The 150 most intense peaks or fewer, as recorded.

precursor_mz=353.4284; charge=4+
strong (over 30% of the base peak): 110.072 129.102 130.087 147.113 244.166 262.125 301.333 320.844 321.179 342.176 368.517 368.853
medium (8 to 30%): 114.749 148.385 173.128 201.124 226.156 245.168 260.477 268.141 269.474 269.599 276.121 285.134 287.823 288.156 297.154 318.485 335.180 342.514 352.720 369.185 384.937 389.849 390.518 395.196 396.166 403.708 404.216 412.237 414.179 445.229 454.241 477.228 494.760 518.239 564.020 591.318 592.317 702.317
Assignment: HFEHVRM[Oxidation]VDPK
Conf.: high, 99%
Modifications: oxidation on M7
Precursor error: -2.1 ppm
Source protein: Amyloid-beta precursor protein (App, P12023)
Position in protein: 511-521
Taxon: Mus musculus
Observed mass: 1409.684 Da
Order taken from the database: H1-F2, V5-R6, V8-D9
Peak assignments:
| m/z | ion |
|---|---|
| 110.072 | imm(H) |
| 129.102 | y1-H2O |
| 130.087 | y1-NH3 |
| 147.113 | y1 |
| 226.156 | y2-H2O |
| 244.166 | y2 |
| 245.168 | y2 isotope |
| 269.474 | b6+++ |
| 276.121 | b4++ |
| 285.134 | b2 |
| 318.485 | b7+++ |
| 389.849 | b9+++ |
| 395.196 | b6-NH3++ |
| 396.166 | b3-H2O |
| 403.708 | b6++ |
| 414.179 | b3 |
| 477.228 | b7++ |
| 518.239 | b8-NH3++ |

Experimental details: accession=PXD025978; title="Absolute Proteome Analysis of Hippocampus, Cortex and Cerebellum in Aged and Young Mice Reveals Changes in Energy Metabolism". organism=Mus musculus. Conditions of this sample: strain: C57BL/10J; extract: SDS lysate, MED FASP LysC and trypsin digest. Peptides were generated by digestion with trypsin. Spectra were recorded on Q Exactive HF using HCD fragmentation.